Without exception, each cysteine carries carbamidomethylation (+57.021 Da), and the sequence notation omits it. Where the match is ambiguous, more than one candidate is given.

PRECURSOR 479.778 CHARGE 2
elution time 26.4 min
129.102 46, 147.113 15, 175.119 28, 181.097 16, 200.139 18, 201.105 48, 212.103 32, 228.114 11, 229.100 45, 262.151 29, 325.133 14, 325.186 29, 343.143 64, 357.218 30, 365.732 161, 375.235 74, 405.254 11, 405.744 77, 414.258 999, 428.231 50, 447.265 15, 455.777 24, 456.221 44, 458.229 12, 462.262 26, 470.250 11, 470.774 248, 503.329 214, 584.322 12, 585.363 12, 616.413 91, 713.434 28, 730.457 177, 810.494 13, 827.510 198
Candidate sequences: {"MPNIKISR": "near certain, 99%"}
Mods: none | Share of listed intensity explained: 88% | Bonds covered: 7 of 7
Marked peaks: 175.119 (y1); 201.105 (a2); 212.103 (internal PN); 229.100 (b2); 262.151 (y2); 325.133 (b3-H2O); 325.186 (internal PNI); 343.143 (b3); 365.732 (y6(2+)); 375.235 (y3); 405.254 (y7-H2O(2+)); 405.744 (y7-NH3(2+)); 414.258 (y7(2+)); 470.774 (precursor-H2O(2+)); 503.329 (y4); 584.322 (b5); 616.413 (y5); 713.434 (y6-NH3); 730.457 (y6); 827.510 (y7)

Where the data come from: Frag. method: HCD. Material: synthetic peptides.